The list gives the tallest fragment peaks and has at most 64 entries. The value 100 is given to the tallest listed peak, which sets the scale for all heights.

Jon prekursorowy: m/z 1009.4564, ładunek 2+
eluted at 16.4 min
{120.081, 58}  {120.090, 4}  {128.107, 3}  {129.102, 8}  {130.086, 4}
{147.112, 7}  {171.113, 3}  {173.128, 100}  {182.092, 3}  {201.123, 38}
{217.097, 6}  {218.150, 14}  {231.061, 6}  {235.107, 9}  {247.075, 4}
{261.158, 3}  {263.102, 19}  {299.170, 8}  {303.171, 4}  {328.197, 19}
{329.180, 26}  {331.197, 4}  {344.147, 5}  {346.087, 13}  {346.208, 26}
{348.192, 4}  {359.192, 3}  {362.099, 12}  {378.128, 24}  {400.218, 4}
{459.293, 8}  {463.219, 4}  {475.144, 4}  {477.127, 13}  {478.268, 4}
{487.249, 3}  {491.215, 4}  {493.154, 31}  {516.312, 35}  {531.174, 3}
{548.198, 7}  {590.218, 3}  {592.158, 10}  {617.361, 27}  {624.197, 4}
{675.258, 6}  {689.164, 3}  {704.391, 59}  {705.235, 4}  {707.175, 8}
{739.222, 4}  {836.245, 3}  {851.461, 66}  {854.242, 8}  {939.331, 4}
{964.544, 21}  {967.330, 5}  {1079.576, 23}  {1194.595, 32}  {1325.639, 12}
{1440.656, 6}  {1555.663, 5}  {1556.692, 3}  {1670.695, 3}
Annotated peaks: 147.112 is y1 | 218.150 is y2 | 346.208 is y3 | 459.293 is y4 | 516.312 is y5 | 617.361 is y6 | 704.391 is y7 | 851.461 is y8 | 964.544 is y9 | 1079.576 is y10 | 1194.595 is y11 | 1325.639 is y12 | 1440.656 is y13 | 201.123 is b2 | 348.192 is b3 | 463.219 is b4 | 939.331 is b8 | 129.102 is y1-H2O | 130.086 is y1-NH3 | 328.197 is y3-H2O | 329.180 is y3-NH3 | 675.258 is b6-H2O | 173.128 is a2 | 171.113 is int GI | 217.097 is int FS-H2O | 231.061 is int DD | 235.107 is int FS | 247.075 is int DM | 261.158 is int IF | 263.102 is int FD | 299.170 is int GIQ | 344.147 is int DDI | 346.087 is int DDD | 359.192 is int STGI | 362.099 is int DDM | 378.128 is int FDD | 400.218 is int TGIQ | 477.127 is int DDDM | 491.215 is int IFDD | 493.154 is int FDDD | 120.081 is immonium F
Sequence: SIFDDDMDDIFSTGIQAK, 99%
Mods: none
Elemental formula: C87H132N20O33S
Precursor error: -0.2 ppm
Bonds covered: 16 of 17
Neutral mass: 2016.898 Da

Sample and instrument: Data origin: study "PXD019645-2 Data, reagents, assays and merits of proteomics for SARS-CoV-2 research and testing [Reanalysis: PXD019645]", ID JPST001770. Enzyme: trypsin. What were the spectra measured on? Orbitrap Fusion Lumos.